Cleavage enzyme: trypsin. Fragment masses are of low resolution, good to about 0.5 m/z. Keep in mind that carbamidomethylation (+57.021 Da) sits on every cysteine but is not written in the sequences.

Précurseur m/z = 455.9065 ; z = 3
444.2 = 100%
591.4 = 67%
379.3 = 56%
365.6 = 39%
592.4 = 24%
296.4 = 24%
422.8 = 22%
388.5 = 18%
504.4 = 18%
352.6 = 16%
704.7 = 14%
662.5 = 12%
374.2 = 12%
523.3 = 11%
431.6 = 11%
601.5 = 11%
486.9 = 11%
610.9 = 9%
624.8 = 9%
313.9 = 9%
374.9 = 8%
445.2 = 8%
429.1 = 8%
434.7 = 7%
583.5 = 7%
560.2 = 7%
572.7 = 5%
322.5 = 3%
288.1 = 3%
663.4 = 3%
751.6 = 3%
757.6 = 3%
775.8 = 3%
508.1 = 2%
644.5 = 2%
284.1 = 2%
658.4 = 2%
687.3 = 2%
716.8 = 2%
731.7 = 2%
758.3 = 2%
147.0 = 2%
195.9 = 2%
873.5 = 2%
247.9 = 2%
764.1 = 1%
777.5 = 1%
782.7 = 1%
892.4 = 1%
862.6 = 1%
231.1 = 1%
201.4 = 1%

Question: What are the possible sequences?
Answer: VKM(ox)EGTISQQTK (very high)

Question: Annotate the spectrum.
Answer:
296.4,y5 2+
352.6,y6 2+
379.3,b7-H2O 2+
388.5,b7 2+
422.8,b8-H2O 2+ or y8-H2O 2+
431.6,b8 2+ or y8 2+
486.9,b9-H2O 2+
504.4,y4 or b4
560.2,b10 2+
591.4,y5
592.4,y5 iso1
601.5,b11-H2O 2+
662.5,b6
663.4,b6 iso1
757.6,b7-H2O

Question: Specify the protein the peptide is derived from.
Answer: Citron Rho-interacting kinase (CIT, O14578), residues 1210 to 1221.

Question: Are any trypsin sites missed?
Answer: 1, after K2.

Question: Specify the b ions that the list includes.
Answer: b6, b7 and b10.

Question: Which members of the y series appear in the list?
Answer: y5 and y6.